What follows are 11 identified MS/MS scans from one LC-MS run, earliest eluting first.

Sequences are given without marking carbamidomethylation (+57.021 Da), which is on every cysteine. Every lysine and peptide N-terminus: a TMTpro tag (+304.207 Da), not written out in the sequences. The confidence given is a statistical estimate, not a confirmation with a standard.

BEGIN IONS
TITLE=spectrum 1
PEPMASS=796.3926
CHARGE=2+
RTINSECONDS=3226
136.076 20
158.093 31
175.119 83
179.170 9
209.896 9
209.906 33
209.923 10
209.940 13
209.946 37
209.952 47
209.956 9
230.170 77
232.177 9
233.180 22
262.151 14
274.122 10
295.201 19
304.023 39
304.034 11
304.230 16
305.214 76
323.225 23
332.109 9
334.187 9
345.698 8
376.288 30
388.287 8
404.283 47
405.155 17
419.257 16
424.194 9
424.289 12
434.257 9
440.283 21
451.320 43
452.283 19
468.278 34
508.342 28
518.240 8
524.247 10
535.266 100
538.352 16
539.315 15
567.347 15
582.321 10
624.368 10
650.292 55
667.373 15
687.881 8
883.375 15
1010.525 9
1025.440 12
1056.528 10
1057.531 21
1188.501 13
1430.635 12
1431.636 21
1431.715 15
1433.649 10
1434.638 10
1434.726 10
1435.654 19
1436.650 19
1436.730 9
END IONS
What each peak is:
mz,ion
175.119,y1
262.151,y2
535.266,y4
650.292,y5
404.283,b1
567.347,b2
624.368,b3
158.093,y1-NH3
405.155,y3-NH3
518.240,y4-NH3
376.288,a1
332.109,int TDD
136.076,immonium Y
305.214,whole tag
Hits: {"VYGTTDDLCSR isolated at M+1": "99%"}
Theoretical neutral mass: 1589.7680 Da
Bond coverage: 7 of 10
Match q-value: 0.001
Residues whose order the peaks leave open: T4-D6, L8-C9

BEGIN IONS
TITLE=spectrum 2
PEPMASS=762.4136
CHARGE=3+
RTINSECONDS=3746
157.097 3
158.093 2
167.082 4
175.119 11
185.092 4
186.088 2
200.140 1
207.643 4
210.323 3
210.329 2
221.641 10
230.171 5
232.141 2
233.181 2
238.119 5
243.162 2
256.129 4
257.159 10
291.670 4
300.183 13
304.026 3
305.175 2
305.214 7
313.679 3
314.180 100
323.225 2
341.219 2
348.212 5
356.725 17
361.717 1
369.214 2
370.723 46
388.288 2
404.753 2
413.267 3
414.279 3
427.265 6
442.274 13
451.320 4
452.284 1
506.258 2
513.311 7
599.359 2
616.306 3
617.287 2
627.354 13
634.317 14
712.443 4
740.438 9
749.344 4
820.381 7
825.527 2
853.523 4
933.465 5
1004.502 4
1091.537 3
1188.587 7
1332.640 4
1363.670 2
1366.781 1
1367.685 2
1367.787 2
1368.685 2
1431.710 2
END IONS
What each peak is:
mz,ion
175.119,y1
506.258,y4
634.317,y5
749.344,y6
820.381,y7
933.465,y8
1004.502,y9
1091.537,y10
1188.587,y11
1332.640,y13
1431.710,y14
442.274,b1
221.641,b1(2+)
513.311,b2
257.159,b2(2+)
627.354,b3
314.180,b3(2+)
740.438,b4
370.723,b4(2+)
853.523,b5
427.265,b5(2+)
158.093,y1-NH3
616.306,y5-H2O
617.287,y5-NH3
305.175,b3-H2O(2+)
361.717,b4-H2O(2+)
414.279,a1
599.359,a3
712.443,a4
825.527,a5
157.097,int VG
167.082,int SP-H2O
185.092,int SP
186.088,int AN
238.119,int PSA-H2O
256.129,int PSA
341.219,int NLL
369.214,int PSAL
305.214,whole tag
Hits: {"HANLLVGSPSALADQTTER isolated at M+1": "99%"}
Theoretical neutral mass: 2283.2144 Da
Bond coverage: 15 of 18
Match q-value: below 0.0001
Residues whose order the peaks leave open: G7-S8, T16-E18

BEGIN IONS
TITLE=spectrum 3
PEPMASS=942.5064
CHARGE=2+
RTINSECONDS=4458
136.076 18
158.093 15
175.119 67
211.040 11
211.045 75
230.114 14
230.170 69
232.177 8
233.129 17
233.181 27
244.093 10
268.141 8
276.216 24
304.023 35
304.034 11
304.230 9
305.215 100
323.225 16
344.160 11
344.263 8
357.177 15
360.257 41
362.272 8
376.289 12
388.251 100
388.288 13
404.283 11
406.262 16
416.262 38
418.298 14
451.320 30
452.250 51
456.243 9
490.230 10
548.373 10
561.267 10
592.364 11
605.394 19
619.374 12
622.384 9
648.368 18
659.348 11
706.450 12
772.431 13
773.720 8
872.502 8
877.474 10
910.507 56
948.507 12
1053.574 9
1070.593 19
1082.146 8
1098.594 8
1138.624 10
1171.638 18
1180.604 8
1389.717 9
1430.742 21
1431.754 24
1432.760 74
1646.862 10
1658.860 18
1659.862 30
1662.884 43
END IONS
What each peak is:
mz,ion
175.119,y1
416.262,y3
659.348,y5
772.431,y6
1070.593,y9
1171.638,y10
1431.754,y12
452.250,b1
158.093,y1-NH3
1053.574,y9-NH3
648.368,b3-CH4SO
877.474,b5-CH4SO
948.507,b6-CH4SO
136.076,immonium Y
305.215,whole tag
1432.760,y12 iso1
Hits: {"M[+15.9949]PYTQAVINEIQR isolated at M+1": "99%"}
Theoretical neutral mass: 1881.9943 Da
Bond coverage: 7 of 12
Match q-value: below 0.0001
Residues whose order the peaks leave open: P2-Y3, Q5-V7, N9-E10, I11-Q12

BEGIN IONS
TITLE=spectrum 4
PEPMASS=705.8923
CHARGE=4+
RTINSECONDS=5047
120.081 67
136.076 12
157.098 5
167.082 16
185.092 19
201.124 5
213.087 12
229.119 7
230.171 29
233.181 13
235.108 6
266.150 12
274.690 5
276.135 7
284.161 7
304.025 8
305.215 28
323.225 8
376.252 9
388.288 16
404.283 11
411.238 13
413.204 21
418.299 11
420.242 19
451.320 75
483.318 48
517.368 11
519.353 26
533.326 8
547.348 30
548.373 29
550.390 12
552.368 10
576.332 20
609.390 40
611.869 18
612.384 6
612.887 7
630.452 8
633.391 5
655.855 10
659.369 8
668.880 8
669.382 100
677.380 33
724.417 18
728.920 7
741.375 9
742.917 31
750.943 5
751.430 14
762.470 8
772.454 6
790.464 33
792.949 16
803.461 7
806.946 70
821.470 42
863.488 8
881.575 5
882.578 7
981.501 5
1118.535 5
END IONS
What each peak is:
mz,ion
451.320,y1
552.368,y2
609.390,y3
724.417,y4
821.470,y5
411.238,y5(2+)
981.501,y6
420.242,b1
533.326,b2
483.318,b3(2+)
547.348,b4(2+)
611.869,b5(2+)
669.382,b6(2+)
742.917,b7(2+)
806.946,b8(2+)
863.488,b9(2+)
803.461,y5-H2O
185.092,int PD-CO
213.087,int PD
276.135,int FQ
120.081,immonium F
305.215,whole tag
Hits: {"DLKQEDFQLLCPDGTK isolated at M+1": "99%"}
Theoretical neutral mass: 2818.5357 Da
Bond coverage: 15 of 15
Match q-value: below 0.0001
Residues whose order the peaks leave open: none

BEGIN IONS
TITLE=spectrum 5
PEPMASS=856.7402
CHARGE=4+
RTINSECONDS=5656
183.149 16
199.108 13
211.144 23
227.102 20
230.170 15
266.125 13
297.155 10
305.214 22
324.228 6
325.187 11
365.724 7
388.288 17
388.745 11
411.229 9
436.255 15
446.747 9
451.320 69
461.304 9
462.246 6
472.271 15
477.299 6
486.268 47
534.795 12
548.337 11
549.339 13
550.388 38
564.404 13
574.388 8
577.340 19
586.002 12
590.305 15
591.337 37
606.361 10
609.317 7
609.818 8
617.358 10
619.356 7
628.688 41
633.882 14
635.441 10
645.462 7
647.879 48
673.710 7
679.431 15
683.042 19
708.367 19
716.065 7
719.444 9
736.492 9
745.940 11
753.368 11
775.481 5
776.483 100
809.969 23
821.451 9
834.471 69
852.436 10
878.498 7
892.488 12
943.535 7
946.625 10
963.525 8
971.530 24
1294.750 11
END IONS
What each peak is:
mz,ion
451.320,y1
550.388,y2
679.431,y3
776.483,y4
388.745,y4(2+)
436.255,b1
549.339,b2
606.361,b3
719.444,b4
834.471,b5
971.530,b6
486.268,b6(2+)
534.795,b7(2+)
591.337,b8(2+)
1294.750,b9
647.879,b9(2+)
745.940,b11(2+)
809.969,b12(2+)
878.498,b13(2+)
586.002,b13(3+)
628.688,b14(3+)
683.042,b15(3+)
716.065,b16(3+)
943.535,a6
183.149,int PL-CO
199.108,int PE-CO
211.144,int PL
227.102,int PE
266.125,int QH
324.228,int PLI
325.187,int PVQ
462.246,int PVQH
590.305,int PVQHQ
753.368,int PVQHQY
305.214,whole tag
Hits: {"MIGLDHPLIPVQHQYVVTSTIPEVK isolated at M+1": "99%"}
Theoretical neutral mass: 3421.9293 Da
Bond coverage: 19 of 24
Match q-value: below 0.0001
Residues whose order the peaks leave open: P10-V11, V17-I21

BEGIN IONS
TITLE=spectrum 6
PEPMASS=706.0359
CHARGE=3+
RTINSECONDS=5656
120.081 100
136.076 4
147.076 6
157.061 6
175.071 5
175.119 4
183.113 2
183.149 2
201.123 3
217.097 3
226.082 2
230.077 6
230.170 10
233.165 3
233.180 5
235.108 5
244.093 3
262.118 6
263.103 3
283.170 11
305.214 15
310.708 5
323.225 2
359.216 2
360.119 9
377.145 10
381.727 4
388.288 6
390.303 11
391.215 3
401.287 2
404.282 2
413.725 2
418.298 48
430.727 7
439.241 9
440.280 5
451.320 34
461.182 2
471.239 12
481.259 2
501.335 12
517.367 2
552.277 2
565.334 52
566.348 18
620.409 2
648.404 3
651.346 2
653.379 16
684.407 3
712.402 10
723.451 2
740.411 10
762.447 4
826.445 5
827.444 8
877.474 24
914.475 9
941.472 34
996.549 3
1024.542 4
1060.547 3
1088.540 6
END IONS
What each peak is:
mz,ion
451.320,y1
566.348,y2
653.379,y3
740.411,y4
827.444,y5
914.475,y6
418.298,b1
565.334,b2
712.402,b3
826.445,b4
941.472,b5
1088.540,b6
501.335,b2-CH4SO
648.404,b3-CH4SO
762.447,b4-CH4SO
877.474,b5-CH4SO
1024.542,b6-CH4SO
390.303,a1
684.407,a3
1060.547,a6
147.076,int SS-CO
157.061,int SS-H2O
175.071,int SS
183.113,int LS-H2O
201.123,int LS
230.077,int ND
235.108,int DF-CO
262.118,int FN
263.103,int DF
377.145,int FND
120.081,immonium F
305.214,whole tag
Hits: {"LM[+15.9949]FNDFLSSSSDK isolated at M+1": "99%"}
Theoretical neutral mass: 2114.0851 Da
Bond coverage: 12 of 12
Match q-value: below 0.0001
Residues whose order the peaks leave open: none

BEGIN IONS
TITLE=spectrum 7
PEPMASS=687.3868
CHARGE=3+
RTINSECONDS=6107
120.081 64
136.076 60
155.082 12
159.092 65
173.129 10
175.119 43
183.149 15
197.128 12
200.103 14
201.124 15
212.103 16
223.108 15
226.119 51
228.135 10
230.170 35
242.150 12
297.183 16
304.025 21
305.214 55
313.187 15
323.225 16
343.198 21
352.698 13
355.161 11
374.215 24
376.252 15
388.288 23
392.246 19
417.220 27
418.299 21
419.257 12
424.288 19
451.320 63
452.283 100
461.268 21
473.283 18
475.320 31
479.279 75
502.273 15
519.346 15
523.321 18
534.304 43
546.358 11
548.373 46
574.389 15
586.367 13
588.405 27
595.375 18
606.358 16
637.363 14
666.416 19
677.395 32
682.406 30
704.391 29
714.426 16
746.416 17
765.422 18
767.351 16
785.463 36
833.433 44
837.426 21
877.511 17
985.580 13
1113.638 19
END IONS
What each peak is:
mz,ion
451.320,y1
595.375,y3
682.406,y4
452.283,b1
606.358,b3
677.395,b4
837.426,b5
424.288,a1
226.119,int PGA
120.081,immonium F
159.092,immonium W
305.214,whole tag
Hits: {"FPGACLQWLSGSK isolated at M+1": "90%"}
Theoretical neutral mass: 2058.1218 Da
Bond coverage: 7 of 12
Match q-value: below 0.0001
Residues whose order the peaks leave open: P2-G3, L6-L9, G11-S12

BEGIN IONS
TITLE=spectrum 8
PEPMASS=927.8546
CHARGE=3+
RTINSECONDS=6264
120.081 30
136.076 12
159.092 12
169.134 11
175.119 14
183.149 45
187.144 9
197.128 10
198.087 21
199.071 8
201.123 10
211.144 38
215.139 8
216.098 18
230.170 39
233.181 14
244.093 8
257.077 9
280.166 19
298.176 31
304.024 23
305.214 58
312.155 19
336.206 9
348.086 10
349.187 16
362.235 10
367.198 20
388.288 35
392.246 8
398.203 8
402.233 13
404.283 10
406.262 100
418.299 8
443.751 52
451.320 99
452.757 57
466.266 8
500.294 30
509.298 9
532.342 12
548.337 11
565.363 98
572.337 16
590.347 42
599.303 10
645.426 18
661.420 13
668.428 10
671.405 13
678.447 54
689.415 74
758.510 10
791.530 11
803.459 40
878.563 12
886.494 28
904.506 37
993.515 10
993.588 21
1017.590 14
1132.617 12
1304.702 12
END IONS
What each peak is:
mz,ion
451.320,y1
565.363,y2
678.447,y3
791.530,y4
878.563,y5
993.588,y6
406.262,b1
590.347,b3
689.415,b4
803.459,b5
904.506,b6
1017.590,b7
1132.617,b8
1304.702,b10
548.337,y2-NH3
661.420,y3-NH3
572.337,b3-H2O
671.405,b4-H2O
886.494,b6-H2O
183.149,int PL-CO
187.144,int TI-CO
197.128,int TI-H2O
198.087,int NT-H2O
201.123,int LS
211.144,int PL
215.139,int TI
216.098,int NT
280.166,int PLS-H2O
298.176,int PLS
398.203,int PSVN
599.303,int PLSSVD
305.214,whole tag
Hits: {"TPSVNTIDTAPLSSVDSLINK isolated at M+1": "99%"}
Theoretical neutral mass: 2779.5464 Da
Bond coverage: 14 of 20
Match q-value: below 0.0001
Residues whose order the peaks leave open: P2-S3, T9-A10, P11-V15

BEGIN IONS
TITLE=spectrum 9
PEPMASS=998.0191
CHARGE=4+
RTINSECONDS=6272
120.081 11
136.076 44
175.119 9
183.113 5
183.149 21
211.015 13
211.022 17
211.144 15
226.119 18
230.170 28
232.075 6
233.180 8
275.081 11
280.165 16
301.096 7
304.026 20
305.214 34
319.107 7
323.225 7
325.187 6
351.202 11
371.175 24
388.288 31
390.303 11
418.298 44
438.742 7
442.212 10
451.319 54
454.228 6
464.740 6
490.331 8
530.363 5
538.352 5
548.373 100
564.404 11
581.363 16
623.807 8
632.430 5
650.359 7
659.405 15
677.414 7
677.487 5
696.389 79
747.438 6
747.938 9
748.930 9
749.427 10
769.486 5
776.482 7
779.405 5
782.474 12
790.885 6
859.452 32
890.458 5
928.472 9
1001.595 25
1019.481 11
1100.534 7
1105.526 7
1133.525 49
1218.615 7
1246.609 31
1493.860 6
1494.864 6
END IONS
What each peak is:
mz,ion
451.319,y1
548.373,y2
677.414,y3
776.482,y4
1001.595,y6
418.298,b1
581.363,b2
696.389,b3
859.452,b4
1019.481,b5
1133.525,b6
1246.609,b7
530.363,y2-H2O
659.405,y3-H2O
390.303,a1
1105.526,a6
1218.615,a7
183.149,int IP-CO
211.144,int IP
226.119,int PQ
232.075,int CA
275.081,int CN
301.096,int CAS-H2O
319.107,int CAS
325.187,int NIP
371.175,int PLC
442.212,int PLCA
454.228,int PQVE
490.331,int GK
650.359,int CGK
779.405,int ECGK
120.081,immonium F
136.076,immonium Y
305.214,whole tag
Hits: {"LYDYCNIPLCASLSSFECGKPQVEPK isolated at M+1": "90%"}
Theoretical neutral mass: 3987.0402 Da
Bond coverage: 12 of 25
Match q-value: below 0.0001
Residues whose order the peaks leave open: P8-K20, P21-Q22

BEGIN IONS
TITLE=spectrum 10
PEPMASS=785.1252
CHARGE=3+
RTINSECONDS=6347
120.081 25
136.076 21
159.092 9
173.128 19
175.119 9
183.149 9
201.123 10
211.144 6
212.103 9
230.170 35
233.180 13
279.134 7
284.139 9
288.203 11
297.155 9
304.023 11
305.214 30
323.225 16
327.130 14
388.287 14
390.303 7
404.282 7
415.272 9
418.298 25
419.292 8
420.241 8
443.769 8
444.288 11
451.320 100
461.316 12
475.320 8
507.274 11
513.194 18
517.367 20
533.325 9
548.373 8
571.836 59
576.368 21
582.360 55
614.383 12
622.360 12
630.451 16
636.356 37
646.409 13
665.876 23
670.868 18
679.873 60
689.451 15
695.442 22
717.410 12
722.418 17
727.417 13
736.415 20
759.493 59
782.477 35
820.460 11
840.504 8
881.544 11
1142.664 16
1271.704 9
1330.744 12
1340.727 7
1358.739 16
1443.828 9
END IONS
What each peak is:
mz,ion
451.320,y1
582.360,y2
695.442,y3
782.477,y4
881.544,y5
461.316,b1
1142.664,b7
571.836,b7(2+)
1271.704,b8
636.356,b8(2+)
1358.739,b9
679.873,b9(2+)
736.415,b10(2+)
727.417,b3-NH3
840.504,b4-NH3
1340.727,b9-H2O
670.868,b9-H2O(2+)
820.460,b12-H2O(2+)
1330.744,a9
173.128,int SI-CO
201.123,int SI
284.139,int PW
159.092,immonium W
305.214,whole tag
Hits: {"RPWIIGDESIVSLMK isolated at M+1": "99%"}
Theoretical neutral mass: 2351.3532 Da
Bond coverage: 9 of 14
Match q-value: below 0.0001
Residues whose order the peaks leave open: P2-D7

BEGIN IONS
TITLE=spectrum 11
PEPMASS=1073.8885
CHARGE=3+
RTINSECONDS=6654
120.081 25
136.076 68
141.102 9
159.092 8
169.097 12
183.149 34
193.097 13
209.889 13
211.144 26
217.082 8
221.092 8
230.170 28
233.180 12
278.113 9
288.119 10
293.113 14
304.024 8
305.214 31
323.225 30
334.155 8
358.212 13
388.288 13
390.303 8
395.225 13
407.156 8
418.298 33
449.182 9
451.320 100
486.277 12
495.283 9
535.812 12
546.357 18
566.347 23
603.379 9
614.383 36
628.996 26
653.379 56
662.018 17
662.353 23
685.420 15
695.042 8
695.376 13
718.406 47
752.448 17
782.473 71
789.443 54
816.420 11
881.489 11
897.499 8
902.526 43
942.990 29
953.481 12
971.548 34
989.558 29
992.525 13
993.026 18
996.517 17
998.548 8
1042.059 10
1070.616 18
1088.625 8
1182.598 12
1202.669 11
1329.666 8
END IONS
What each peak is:
mz,ion
451.320,y1
566.347,y2
653.379,y3
752.448,y4
881.489,y5
996.517,y6
1182.598,y7
1329.666,y8
418.298,b1
546.357,b2
603.379,b3
718.406,b4
789.443,b5
902.526,b6
989.558,b7
1088.625,b8
1202.669,b10
971.548,b7-H2O
1070.616,b8-H2O
390.303,a1
183.149,int PI-CO
193.097,int GY-CO
211.144,int PI
221.092,int GY
278.113,int GGY
293.113,int YE
334.155,int FW
358.212,int PIF
407.156,int GGYE
449.182,int FWD
120.081,immonium F
136.076,immonium Y
159.092,immonium W
305.214,whole tag
Hits: {"LQGDALSVGGYEANPIFWDEVSDK isolated at M+1": "95%"}
Theoretical neutral mass: 3217.6429 Da
Bond coverage: 17 of 23
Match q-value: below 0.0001
Residues whose order the peaks leave open: Y11-I16

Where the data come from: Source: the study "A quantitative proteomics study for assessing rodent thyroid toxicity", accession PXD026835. In terms of species, the sample is from Rattus norvegicus. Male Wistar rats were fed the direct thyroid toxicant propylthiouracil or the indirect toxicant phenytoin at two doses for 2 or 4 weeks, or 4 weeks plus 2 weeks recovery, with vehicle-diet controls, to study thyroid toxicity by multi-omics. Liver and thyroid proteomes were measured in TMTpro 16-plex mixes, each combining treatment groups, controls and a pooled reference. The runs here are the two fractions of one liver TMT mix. Tissue lysed in RIPA buffer with inhibitors; SP3 digestion with trypsin; TMTpro 16-plex labelling; two fractions; nano-LC (UltiMate 3000, NanoMate ESI) on Q Exactive HF, top-15 data-dependent acquisition. Conditions of this sample: strain: Wistar (RjHan:WI), male; material: liver; fraction: 1. The protease used was trypsin. Instrument and fragmentation method: Q Exactive HF, HCD.